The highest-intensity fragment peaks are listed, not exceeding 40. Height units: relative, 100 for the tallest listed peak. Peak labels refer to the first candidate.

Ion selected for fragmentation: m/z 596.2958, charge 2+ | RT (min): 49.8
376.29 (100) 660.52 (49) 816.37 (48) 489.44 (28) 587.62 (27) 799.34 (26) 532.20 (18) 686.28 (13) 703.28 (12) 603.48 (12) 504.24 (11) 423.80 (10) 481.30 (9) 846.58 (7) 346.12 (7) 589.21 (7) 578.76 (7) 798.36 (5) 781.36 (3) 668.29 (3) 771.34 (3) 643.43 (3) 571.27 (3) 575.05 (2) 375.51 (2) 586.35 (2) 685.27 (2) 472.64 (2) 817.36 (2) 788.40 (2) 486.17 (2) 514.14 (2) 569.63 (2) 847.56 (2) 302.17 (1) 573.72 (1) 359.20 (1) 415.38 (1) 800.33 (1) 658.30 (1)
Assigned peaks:
346.12,b3
376.29,y1
423.80,y5++
481.30,y6++
489.44,y2
504.24,a4
532.20,b4
571.27,b5-H2O
586.35,y3-NH3
587.62,precursor-H2O++
589.21,b5
603.48,y3
643.43,y4-NH3
660.52,y4
685.27,b6-H2O
686.28,b6-NH3
703.28,b6
798.36,b7-H2O
799.34,b7-NH3
800.33,b7-NH3 M+1
816.37,b7
817.36,b7 M+1
846.58,y5
847.56,y5 M+1
Proposed sequence: DDDWGNIK(+229.16) [firm, 99%]
Precursor error: -0.0 ppm
Explained intensity: 92%
Bond coverage: 6 of 7
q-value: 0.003
From protein: Ubiquitin carboxyl-terminal hydrolase 14 (USP14, P54578)
Location: 55-62
Protein's organism: Homo sapiens
Order not shown by the fragments: none

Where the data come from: The sample originates from Homo sapiens. Experimental condition: run type: fraction series; strain: Jurkat; material: cells; health: T-cell acute lymphoblastic leukemia cell line; time: 4 hours; tmt channels: vehicle (DMSO) x3, ALV1 1 µM, ALV2 1 µM; fraction: 16. The peptides come from proteins digested with trypsin. Spectra were recorded on Orbitrap Fusion Lumos using CID fragmentation. Fragments were measured at unit resolution, so match them within 0.5 m/z.